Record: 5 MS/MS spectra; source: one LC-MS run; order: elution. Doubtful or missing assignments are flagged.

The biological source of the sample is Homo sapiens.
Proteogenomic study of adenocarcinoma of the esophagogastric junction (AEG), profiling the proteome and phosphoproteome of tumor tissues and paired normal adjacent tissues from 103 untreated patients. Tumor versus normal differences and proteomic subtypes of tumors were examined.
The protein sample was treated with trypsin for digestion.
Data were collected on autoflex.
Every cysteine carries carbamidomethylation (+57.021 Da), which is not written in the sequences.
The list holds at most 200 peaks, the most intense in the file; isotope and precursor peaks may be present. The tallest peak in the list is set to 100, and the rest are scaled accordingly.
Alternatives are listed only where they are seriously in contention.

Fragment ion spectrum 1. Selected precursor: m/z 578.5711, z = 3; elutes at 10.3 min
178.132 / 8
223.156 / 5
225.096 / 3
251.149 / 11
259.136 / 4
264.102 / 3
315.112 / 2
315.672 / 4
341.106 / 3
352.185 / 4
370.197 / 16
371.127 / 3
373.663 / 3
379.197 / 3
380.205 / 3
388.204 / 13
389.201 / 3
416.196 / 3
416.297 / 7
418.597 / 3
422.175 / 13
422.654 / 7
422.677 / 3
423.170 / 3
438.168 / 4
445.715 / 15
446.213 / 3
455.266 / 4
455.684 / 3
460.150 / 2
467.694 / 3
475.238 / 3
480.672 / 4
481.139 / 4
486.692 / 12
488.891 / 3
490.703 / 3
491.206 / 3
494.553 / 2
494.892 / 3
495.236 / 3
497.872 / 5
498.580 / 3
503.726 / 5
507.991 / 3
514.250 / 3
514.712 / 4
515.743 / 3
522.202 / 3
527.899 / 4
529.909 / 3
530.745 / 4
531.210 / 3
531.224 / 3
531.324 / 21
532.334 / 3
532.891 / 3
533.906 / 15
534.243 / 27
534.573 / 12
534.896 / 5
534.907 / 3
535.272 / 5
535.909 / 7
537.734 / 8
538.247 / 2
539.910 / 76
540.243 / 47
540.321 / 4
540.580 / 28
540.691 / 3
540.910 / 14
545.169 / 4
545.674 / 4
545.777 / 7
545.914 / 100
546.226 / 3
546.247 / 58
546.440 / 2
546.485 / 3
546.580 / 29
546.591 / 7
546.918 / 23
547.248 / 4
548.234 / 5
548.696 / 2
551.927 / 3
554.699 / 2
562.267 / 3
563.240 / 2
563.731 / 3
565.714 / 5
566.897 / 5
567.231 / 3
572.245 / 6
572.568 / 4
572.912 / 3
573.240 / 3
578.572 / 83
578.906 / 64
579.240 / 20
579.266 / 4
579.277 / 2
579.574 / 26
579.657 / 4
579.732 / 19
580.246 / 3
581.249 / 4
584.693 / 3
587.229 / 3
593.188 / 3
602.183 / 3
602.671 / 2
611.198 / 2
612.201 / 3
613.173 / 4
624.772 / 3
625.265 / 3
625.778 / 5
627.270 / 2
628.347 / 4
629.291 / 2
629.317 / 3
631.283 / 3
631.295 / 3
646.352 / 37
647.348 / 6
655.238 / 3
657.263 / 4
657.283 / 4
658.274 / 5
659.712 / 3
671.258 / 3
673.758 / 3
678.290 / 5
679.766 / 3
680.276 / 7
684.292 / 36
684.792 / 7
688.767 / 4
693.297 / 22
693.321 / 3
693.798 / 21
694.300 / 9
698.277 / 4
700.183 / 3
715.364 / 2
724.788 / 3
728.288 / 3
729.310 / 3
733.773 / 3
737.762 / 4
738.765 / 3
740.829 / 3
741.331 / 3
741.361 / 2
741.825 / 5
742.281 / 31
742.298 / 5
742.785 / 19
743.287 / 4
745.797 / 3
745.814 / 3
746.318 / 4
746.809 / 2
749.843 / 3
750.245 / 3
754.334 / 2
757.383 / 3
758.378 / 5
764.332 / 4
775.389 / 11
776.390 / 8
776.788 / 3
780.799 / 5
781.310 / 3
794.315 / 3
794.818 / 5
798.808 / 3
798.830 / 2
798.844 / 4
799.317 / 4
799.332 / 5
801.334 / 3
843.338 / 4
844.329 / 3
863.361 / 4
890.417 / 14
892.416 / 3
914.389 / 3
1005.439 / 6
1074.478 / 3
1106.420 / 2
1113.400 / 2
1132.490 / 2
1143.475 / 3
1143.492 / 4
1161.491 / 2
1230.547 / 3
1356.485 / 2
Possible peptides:
#1 HLHSSS(+79.97)DDEDDRLK - fair
#2 HLHSS(+79.97)SDDEDDRLK - speculative
The peaks do not settle the modification site.
Peak assignments (first sequence): a2 = 223.156 | internal-HS = 225.096 | b2 = 251.149 | b3-H2O = 370.197 | b7-H3PO4^2 = 373.663 | y6-H2O^2 = 379.197 | b3 = 388.204 | y3 = 416.297 | b7^2 = 422.654 | y7^2 = 445.715 | y7^2+i = 446.213 | b4 = 475.238 | y4 = 531.324 | y13^3 = 532.891 | y9-H3PO4^2 = 537.734 | prec-H3PO4^3 = 545.914 | prec-H3PO4^3+i = 546.247 | prec-H3PO4^3+2i = 546.580 | prec-H3PO4^3+3i = 546.918 | b5 = 562.267 | prec-H2O^3 = 572.568 | prec^3 = 578.572 | prec^3+i = 578.906 | prec^3+2i = 579.240 | prec^3+3i = 579.574 | y10-H3PO4^2 = 581.249 | b10-H2O^2 = 593.188 | y11-H3PO4^2 = 624.772 | y5-H2O = 628.347 | y5-NH3 = 629.317 | b6-H3PO4 = 631.295 | y5 = 646.352 | b11^2 = 659.712 | y11^2 = 673.758 | b12-H3PO4^2 = 688.767 | y12-H3PO4^2 = 693.297 | y12-H3PO4^2+i = 693.798 | y12-H3PO4^2+2i = 694.300 | y12-NH3^2 = 733.773 | b12^2 = 737.762 | y12^2 = 742.281 | y12^2+i = 742.785 | y12^2+2i = 743.287 | b7-H3PO4 = 746.318 | y13-H3PO4^2 = 749.843 | y6-H2O = 757.383 | y6-NH3 = 758.378 | y6 = 775.389 | y6+i = 776.390 | b13^2 = 794.315 | b13^2+i = 794.818 | y13^2 = 798.844 | y7 = 890.417 | y8 = 1005.439 | y9-H3PO4 = 1074.478 | y10-H3PO4 = 1161.491

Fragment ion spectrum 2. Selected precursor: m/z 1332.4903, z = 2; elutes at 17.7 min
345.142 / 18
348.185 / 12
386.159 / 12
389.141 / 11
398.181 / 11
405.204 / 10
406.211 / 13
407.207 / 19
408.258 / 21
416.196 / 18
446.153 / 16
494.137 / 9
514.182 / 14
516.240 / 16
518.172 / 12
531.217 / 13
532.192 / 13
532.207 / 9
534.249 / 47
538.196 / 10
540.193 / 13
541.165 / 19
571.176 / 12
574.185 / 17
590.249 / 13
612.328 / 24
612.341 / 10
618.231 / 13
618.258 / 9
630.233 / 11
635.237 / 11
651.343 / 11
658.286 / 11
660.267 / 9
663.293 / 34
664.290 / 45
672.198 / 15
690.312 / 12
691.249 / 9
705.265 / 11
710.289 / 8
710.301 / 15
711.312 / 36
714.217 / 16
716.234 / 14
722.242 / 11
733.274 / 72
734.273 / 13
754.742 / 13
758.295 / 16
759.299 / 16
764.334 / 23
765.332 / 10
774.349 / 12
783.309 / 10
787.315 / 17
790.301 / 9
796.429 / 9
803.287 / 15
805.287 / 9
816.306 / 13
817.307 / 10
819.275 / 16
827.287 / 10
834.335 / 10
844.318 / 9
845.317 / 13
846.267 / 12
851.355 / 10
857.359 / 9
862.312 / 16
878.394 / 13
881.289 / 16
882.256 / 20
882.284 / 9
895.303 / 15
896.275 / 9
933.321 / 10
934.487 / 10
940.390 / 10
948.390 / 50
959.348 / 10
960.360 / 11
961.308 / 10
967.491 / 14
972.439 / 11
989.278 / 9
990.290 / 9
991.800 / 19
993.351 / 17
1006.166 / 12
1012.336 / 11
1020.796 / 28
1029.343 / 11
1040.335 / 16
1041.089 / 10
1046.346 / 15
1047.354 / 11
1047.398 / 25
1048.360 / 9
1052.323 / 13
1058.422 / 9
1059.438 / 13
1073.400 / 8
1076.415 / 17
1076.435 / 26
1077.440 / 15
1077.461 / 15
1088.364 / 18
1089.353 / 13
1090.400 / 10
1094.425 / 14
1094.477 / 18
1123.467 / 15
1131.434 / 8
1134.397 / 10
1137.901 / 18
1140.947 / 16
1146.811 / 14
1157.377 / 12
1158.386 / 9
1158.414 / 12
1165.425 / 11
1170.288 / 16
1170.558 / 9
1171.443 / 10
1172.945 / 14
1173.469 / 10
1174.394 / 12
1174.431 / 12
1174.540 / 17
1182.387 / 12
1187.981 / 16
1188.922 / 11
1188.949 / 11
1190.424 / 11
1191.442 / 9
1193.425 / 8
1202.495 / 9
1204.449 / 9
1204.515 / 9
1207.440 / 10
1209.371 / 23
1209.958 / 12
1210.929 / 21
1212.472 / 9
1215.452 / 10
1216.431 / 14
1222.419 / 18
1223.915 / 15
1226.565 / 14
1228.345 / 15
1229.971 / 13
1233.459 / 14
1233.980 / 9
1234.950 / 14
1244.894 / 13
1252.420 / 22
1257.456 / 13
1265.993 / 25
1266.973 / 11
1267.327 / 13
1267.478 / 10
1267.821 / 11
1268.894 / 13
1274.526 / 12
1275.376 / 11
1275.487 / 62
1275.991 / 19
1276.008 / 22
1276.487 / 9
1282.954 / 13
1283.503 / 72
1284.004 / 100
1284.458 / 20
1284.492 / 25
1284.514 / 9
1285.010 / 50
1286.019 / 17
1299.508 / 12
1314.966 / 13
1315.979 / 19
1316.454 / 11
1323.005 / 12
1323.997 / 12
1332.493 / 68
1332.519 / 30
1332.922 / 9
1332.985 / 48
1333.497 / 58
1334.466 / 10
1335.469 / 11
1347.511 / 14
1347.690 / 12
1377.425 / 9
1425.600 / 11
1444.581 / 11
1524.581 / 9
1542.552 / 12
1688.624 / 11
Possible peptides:
#1 WTQDSDENEQEQQS(+79.97)DTEEGSNK - good
Peak assignments: internal-TQD = 345.142 | y3 = 348.185 | b3-H2O = 398.181 | y4 = 405.204 | b3 = 416.196 | internal-QDSD = 446.153 | b4-NH3 = 514.182 | y5-H2O = 516.240 | b4 = 531.217 | y5 = 534.249 | b5 = 618.258 | y6 = 663.293 | b6 = 733.274 | b6+i = 734.273 | y7 = 764.334 | y7+i = 765.332 | b7-H2O = 844.318 | b7 = 862.312 | y9-H3PO4 = 948.390 | b8-NH3 = 959.348 | b8-NH3+i = 960.360 | y9-NH3 = 1029.343 | y9 = 1046.346 | y9+i = 1047.354 | y9+2i = 1048.360 | y10-H3PO4 = 1076.435 | y10-H3PO4+i = 1077.440 | b9-NH3 = 1088.364 | y10-NH3 = 1157.377 | y10-NH3+i = 1158.386 | y10 = 1174.431 | y20^2 = 1188.922 | y11-H3PO4 = 1204.515 | b10-H2O = 1215.452 | b10-NH3 = 1216.431 | b10 = 1233.459 | prec-H3PO4^2 = 1283.503 | prec-H3PO4^2+i = 1284.004 | y11-H2O = 1284.458 | prec-H3PO4^2+2i = 1284.514 | prec-NH3^2 = 1323.997 | prec^2 = 1332.493 | prec^2+i = 1332.985 | prec^2+2i = 1333.497 | y13-NH3 = 1542.552 | y14 = 1688.624

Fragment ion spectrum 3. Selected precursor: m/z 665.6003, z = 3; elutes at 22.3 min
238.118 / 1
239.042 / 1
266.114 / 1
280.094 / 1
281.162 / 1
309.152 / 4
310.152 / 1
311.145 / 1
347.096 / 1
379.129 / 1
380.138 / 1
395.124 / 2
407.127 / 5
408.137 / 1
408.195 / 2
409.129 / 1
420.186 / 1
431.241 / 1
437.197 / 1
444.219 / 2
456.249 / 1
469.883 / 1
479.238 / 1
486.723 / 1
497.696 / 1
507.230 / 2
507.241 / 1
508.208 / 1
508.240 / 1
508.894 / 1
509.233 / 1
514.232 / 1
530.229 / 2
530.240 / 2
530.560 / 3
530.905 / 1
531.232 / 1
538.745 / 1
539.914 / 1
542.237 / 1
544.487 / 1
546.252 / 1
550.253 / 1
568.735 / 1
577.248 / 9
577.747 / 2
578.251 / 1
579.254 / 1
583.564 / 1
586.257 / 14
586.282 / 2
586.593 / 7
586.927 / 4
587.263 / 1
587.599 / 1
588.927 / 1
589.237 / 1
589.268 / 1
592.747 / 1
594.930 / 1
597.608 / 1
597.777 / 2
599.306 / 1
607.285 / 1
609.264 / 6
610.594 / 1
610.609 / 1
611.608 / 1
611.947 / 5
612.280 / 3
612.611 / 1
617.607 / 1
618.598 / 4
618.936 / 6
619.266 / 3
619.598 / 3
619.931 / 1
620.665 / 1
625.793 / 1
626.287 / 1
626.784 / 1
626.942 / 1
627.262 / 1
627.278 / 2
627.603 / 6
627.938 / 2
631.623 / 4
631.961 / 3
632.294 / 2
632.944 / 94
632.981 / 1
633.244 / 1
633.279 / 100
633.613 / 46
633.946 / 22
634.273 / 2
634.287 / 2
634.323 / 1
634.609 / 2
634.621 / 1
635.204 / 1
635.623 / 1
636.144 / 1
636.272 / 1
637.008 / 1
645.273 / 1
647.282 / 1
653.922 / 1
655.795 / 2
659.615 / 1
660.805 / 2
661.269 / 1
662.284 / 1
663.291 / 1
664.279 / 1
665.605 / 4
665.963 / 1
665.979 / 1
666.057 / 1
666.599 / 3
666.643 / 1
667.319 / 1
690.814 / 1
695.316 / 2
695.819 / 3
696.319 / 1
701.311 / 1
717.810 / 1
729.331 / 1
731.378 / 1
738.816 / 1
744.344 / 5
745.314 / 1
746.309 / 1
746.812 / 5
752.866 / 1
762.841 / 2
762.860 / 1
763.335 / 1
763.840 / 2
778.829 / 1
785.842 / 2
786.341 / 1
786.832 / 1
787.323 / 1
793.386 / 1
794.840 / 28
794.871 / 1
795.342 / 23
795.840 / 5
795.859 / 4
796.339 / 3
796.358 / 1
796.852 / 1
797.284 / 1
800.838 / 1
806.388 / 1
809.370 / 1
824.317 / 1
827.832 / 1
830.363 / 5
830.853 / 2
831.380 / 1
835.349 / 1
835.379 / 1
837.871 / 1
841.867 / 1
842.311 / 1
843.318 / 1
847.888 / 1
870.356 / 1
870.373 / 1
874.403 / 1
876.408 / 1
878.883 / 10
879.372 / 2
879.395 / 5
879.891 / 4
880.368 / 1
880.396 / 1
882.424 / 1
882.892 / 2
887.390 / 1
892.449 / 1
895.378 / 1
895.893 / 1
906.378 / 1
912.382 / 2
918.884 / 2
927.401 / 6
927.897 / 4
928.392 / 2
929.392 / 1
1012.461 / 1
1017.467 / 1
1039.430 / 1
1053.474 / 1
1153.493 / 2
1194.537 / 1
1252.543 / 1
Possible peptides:
#1 AS(+79.97)PAPGSGHPEGPGAHLDM(+15.99)N - firm
Peak assignments: b3-H3PO4 = 238.118 | b2 = 239.042 | y2 = 280.094 | b4-H3PO4 = 309.152 | y3 = 395.124 | b4 = 407.127 | y4 = 508.208 | internal-PEGPGA = 509.233 | b12-H3PO4^2 = 514.232 | b7-H3PO4 = 550.253 | y11-NH3^2 = 568.735 | y11^2 = 577.248 | y11^2+i = 577.747 | y11^2+2i = 578.251 | y18^3 = 586.257 | y18^3+i = 586.593 | y18^3+2i = 586.927 | y18^3+3i = 587.263 | b8-H3PO4 = 607.285 | b15-H3PO4^2 = 626.784 | y5-H2O = 627.262 | prec-H3PO4^3 = 632.944 | prec-H3PO4^3+i = 633.279 | prec-H3PO4^3+2i = 633.613 | prec-H3PO4^3+3i = 633.946 | y5 = 645.273 | prec^3 = 665.605 | b16-H3PO4^2 = 695.316 | b16-H3PO4^2+i = 695.819 | b16-H3PO4^2+2i = 696.319 | y14^2 = 717.810 | b9-H3PO4 = 744.344 | y15^2 = 746.309 | y16-CH4SO^2 = 762.841 | y16-H2O^2 = 785.842 | y16-H2O^2+i = 786.341 | y16^2 = 794.840 | y16^2+i = 795.342 | y16^2+2i = 795.840 | y16^2+3i = 796.339 | b17^2 = 800.838 | b18-H3PO4^2 = 809.370 | b9-H2O = 824.317 | y17^2 = 830.363 | b9 = 842.311 | b9+i = 843.318 | y8 = 870.373 | y18^2 = 878.883 | b19-H3PO4^2 = 882.892 | y9 = 927.401 | y10-NH3 = 1039.430 | y11 = 1153.493 | b15-H3PO4 = 1252.543

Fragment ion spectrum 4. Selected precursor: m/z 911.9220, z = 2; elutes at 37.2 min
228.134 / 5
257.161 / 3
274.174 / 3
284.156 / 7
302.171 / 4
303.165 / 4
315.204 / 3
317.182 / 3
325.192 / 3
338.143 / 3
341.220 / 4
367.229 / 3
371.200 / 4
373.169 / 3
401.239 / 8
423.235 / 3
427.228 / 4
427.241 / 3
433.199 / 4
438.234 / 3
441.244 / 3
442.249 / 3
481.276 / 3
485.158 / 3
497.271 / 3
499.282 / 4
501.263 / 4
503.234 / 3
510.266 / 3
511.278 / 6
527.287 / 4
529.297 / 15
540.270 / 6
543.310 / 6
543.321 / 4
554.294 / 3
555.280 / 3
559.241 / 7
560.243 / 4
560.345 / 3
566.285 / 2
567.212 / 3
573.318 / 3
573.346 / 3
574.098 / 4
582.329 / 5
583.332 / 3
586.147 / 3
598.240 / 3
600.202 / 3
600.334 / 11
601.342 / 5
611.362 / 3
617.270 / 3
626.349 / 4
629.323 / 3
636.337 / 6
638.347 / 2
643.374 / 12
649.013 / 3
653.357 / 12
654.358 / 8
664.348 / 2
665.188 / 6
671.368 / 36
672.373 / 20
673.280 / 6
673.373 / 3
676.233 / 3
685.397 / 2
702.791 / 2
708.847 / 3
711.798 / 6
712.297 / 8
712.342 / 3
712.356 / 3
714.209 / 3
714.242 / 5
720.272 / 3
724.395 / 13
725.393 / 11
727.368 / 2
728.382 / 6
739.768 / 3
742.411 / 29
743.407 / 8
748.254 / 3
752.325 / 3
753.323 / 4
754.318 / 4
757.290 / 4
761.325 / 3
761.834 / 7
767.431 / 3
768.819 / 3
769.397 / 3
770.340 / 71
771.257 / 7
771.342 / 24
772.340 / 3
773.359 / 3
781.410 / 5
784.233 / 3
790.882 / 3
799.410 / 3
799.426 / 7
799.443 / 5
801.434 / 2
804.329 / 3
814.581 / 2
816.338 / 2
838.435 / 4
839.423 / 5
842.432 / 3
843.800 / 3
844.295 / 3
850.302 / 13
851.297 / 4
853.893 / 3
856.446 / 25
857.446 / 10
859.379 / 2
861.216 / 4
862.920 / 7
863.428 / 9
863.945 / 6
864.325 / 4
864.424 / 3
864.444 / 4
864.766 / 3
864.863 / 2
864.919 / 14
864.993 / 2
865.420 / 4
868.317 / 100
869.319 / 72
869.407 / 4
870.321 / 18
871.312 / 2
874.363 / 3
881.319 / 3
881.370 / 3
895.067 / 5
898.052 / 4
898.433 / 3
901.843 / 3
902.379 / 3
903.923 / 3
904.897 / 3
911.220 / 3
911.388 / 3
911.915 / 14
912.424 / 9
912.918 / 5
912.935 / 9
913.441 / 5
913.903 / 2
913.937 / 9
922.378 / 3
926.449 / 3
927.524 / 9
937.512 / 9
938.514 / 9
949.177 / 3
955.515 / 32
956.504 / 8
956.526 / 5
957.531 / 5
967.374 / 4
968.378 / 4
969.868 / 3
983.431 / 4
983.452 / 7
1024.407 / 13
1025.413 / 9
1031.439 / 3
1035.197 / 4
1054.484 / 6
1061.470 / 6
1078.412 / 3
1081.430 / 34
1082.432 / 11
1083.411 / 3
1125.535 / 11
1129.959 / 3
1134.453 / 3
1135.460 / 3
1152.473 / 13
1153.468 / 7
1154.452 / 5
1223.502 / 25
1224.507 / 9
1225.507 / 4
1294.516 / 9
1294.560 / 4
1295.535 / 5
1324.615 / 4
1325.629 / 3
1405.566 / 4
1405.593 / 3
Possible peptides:
#1 TSIVQAAAGGVPGGGS(+79.97)NN(+0.98)GK - tentative
#2 TSIVQAAAGGVPGGGS(+79.97)N(+0.98)NGK - speculative
Peak assignments (first sequence): internal-VQ = 228.134 | a3 = 274.174 | b3-H2O = 284.156 | b3 = 302.171 | internal-IVQ = 341.220 | b4 = 401.239 | y4 = 433.199 | b5-H2O = 511.278 | b5 = 529.297 | y6-H3PO4 = 559.241 | y6-H3PO4+i = 560.243 | b6-H2O = 582.329 | b6-H2O+i = 583.332 | y5 = 600.202 | b6 = 600.334 | b6+i = 601.342 | a7 = 643.374 | b7-H2O = 653.357 | b7-H2O+i = 654.358 | b7 = 671.368 | b7+i = 672.373 | y8-H3PO4 = 673.280 | b7+2i = 673.373 | y16-H2O^2 = 702.791 | y16^2 = 711.798 | y16^2+i = 712.297 | y17-H3PO4^2 = 712.356 | y7 = 714.242 | b8-H2O = 724.395 | b8-H2O+i = 725.393 | b8 = 742.411 | y17-H2O^2 = 752.325 | y17^2 = 761.325 | y9-H3PO4 = 770.340 | y8 = 771.257 | y9-H3PO4+i = 771.342 | y9-H3PO4+2i = 772.340 | b9-H2O = 781.410 | b9 = 799.426 | b10-H2O = 838.435 | b10-NH3 = 839.423 | y9-H2O = 850.302 | b10 = 856.446 | b10+i = 857.446 | prec-H3PO4^2 = 862.920 | prec-H3PO4^2+i = 863.428 | y9 = 868.317 | y9+i = 869.319 | y10-H3PO4 = 869.407 | y9+2i = 870.321 | prec^2 = 911.915 | prec^2+i = 912.424 | prec^2+2i = 912.918 | a11 = 927.524 | b11-H2O = 937.512 | b11-H2O+i = 938.514 | b11 = 955.515 | b11+i = 956.526 | b11+2i = 957.531 | y10 = 967.374 | y10+i = 968.378 | y12-H3PO4 = 983.452 | y11 = 1024.407 | y11+i = 1025.413 | y13-H3PO4 = 1054.484 | y12 = 1081.430 | y12+i = 1082.432 | y14-H3PO4 = 1125.535 | y13-H2O = 1134.453 | y13-H2O+i = 1135.460 | y13 = 1152.473 | y13+i = 1153.468 | y14 = 1223.502 | y14+i = 1224.507 | y14+2i = 1225.507 | y15 = 1294.516 | y16-H3PO4 = 1324.615 | y16-H3PO4+i = 1325.629 | y16-NH3 = 1405.566

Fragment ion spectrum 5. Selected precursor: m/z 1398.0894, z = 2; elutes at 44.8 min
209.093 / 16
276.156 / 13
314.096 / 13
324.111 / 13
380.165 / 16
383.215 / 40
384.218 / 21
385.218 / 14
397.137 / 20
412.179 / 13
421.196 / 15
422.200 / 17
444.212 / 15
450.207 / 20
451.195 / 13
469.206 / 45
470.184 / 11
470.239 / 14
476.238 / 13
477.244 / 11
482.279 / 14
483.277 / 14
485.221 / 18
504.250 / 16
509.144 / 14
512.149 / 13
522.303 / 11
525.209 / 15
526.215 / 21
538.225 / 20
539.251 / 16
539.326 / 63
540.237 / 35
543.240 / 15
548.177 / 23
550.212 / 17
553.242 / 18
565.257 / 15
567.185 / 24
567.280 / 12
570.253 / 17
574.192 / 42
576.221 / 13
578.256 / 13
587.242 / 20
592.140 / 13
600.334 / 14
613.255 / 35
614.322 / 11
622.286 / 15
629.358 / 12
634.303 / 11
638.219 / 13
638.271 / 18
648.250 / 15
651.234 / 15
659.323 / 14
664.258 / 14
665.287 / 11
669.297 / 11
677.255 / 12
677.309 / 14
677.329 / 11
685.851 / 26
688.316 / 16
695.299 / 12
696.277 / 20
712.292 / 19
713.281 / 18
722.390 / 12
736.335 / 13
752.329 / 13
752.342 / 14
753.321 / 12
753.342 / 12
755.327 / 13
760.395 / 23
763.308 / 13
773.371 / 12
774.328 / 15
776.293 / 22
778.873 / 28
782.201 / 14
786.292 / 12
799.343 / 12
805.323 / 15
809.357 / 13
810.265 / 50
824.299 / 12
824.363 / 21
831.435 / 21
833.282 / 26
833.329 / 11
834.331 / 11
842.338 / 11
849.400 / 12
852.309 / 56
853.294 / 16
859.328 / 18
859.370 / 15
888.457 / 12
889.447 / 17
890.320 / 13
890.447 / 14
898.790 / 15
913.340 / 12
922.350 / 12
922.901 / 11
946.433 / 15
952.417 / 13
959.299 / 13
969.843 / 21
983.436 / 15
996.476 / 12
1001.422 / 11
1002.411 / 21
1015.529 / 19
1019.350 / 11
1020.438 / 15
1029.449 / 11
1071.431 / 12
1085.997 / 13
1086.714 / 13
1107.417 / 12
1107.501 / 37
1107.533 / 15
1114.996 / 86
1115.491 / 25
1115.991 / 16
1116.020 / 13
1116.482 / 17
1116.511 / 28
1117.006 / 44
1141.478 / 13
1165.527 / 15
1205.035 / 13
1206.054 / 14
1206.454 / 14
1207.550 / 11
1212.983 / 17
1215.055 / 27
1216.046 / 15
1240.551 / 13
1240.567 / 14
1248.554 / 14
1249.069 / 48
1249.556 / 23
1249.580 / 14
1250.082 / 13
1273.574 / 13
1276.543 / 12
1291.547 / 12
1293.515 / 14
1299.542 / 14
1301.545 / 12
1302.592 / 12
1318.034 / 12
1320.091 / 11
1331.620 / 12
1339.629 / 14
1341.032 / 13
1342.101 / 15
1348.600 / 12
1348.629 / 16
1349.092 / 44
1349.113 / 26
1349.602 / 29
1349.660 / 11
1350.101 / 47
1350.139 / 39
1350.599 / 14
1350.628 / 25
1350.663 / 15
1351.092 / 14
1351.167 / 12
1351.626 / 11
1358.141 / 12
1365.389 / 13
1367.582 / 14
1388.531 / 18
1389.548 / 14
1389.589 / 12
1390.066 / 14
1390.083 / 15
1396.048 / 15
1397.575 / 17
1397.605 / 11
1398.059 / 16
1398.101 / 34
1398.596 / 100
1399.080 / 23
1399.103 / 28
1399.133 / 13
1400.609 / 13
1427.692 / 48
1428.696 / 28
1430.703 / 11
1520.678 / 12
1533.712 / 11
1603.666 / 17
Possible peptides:
#1 AES(+79.97)PTPGMAQGMEPGAGQEGAMFVHAR as its M+1 isotope - fair
#2 AESPT(+79.97)PGMAQGMEPGAGQEGAMFVHAR as its M+1 isotope - speculative
The peaks do not settle the modification site.
Peak assignments (first sequence): y3 = 383.215 | y3+i = 384.218 | y4 = 482.279 | b5-H2O = 548.177 | b6-H3PO4 = 565.257 | b7-H3PO4 = 622.286 | y5 = 629.358 | b8-H3PO4 = 753.321 | y6 = 760.395 | y15^2 = 778.873 | b9-H3PO4 = 824.363 | y7 = 831.435 | b8-H2O = 833.282 | y8 = 888.457 | b9 = 922.350 | b10-H3PO4 = 952.417 | y20-NH3^2 = 1029.449 | b11 = 1107.417 | y22^2 = 1114.996 | y22^2+i = 1115.491 | y22^2+2i = 1115.991 | y23^2 = 1165.527 | y24-H2O^2 = 1205.035 | y25-H3PO4^2 = 1248.554 | b26-H2O^2 = 1301.545 | prec-H3PO4^2 = 1348.629 | y14 = 1427.692 | y14+i = 1428.696